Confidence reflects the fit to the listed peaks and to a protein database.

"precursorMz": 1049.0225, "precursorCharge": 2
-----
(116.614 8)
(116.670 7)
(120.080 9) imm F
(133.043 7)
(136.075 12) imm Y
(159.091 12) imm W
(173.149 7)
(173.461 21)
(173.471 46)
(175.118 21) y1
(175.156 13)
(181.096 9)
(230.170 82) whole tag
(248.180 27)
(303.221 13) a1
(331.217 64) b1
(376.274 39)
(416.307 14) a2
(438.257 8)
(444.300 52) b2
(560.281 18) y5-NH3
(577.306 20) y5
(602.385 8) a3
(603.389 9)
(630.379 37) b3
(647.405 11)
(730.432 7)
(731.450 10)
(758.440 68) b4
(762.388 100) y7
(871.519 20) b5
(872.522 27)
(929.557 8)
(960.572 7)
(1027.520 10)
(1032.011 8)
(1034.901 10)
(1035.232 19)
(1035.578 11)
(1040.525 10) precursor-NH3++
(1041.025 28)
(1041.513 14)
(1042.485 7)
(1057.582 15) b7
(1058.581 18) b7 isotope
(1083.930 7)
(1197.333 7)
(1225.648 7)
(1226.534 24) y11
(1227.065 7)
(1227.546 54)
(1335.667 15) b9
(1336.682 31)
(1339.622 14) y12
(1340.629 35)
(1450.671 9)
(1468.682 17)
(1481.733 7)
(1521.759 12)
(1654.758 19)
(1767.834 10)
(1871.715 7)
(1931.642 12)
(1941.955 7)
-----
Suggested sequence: [TMT6plex]-TLWQIGEYDGQPTGFR (confidence 0.90)
Modified residues: a TMT 6/10/11-plex tag on the N-terminus | Chemical formula: C93[13C]4H142N23[15N]O28 | Theoretical neutral mass: 2096.0530 Da | Explained intensity: 51% | Bond coverage: 9 of 15 | From protein: Rhamnogalacturonate lyase (CTHT_0046480, G0S9N0) | Neutral mass: 2096.030 Da | Order taken from the database: G6-E7, Y8-D9, G10-Q11, P12-F15

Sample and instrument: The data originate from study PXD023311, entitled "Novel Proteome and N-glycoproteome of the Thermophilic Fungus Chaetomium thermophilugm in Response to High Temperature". Sample organism: Thermochaetoides thermophila. Sample details: strain: CGMCC 3.17990; material: mycelium; medium: CCM medium; time: 3 days growth; temperature: 30, 50 and 55 °C mixed in one TMT set; fraction: 8. The peptides come from proteins digested with trypsin. Setup: Q Exactive Plus, HCD.